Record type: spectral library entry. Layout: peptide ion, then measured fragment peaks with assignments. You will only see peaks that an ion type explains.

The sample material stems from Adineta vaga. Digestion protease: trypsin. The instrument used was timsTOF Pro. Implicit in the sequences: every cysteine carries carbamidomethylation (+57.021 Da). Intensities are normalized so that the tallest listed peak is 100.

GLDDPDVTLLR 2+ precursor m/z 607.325
286.139: 11 (b(3))
312.156: 2 (internal PDV)
328.116: 2 (internal DDP)
401.169: 7 (b(4))
401.288: 7 (y(3))
407.246: 19 (y(7)++)
413.202: 2 (internal PDVT)
485.312: 3 (y(4)-NH3)
498.224: 3 (b(5))
502.335: 17 (y(4))
598.321: 7 (precursor-H2O++)
601.404: 16 (y(5))
699.415: 2 (y(6)-NH3)
712.310: 2 (b(7))
716.431: 26 (y(6))
796.461: 2 (y(7)-NH3)
813.482: 100 (y(7))
928.508: 24 (y(8))
1026.522: 3 (y(9)-NH3)
1043.537: 34 (y(9))
Reliability: near certain

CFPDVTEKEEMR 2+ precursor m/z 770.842
280.112: 35 (a(2))
306.160: 4 (y(2))
308.104: 4 (b(2))
312.155: 6 (internal PDV)
511.250: 4 (y(8)++)
520.187: 3 (b(4))
542.245: 5 (internal PDVTE)
564.248: 2 (y(4))
568.768: 2 (y(9)++)
608.287: 6 (y(10)-H2O++)
617.294: 100 (y(10)++)
619.254: 4 (b(5))
675.304: 3 (y(5)-NH3)
690.827: 10 (y(11)++)
691.328: 12 (y(11)++ iso1)
761.842: 7 (precursor-H2O++)
762.334: 11 (precursor-NH3++)
821.378: 4 (y(6))
922.428: 28 (y(7))
1021.503: 11 (y(8))
1136.531: 7 (y(9))
1215.568: 3 (y(10)-H2O)
1233.578: 41 (y(10))
Reliability: near certain

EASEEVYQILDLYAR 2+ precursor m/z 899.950
346.126: 19 (internal SEE)
358.163: 6 (internal EEV)
399.155: 15 (b(4)-H2O)
409.221: 30 (y(3))
417.164: 15 (b(4))
445.191: 10 (internal SEEV)
522.303: 27 (y(4))
528.196: 46 (b(5)-H2O)
546.206: 53 (b(5))
617.282: 19 (a(6))
627.264: 46 (b(6)-H2O)
637.330: 69 (y(5))
645.273: 45 (b(6))
750.415: 100 (y(6))
790.328: 15 (b(7)-H2O)
808.336: 25 (b(7))
863.497: 56 (y(7))
936.397: 20 (b(8))
991.556: 56 (y(8))
1031.468: 8 (b(9)-H2O)
1049.482: 22 (b(9))
1154.616: 92 (y(9))
1253.688: 27 (y(10))
Reliability: near certain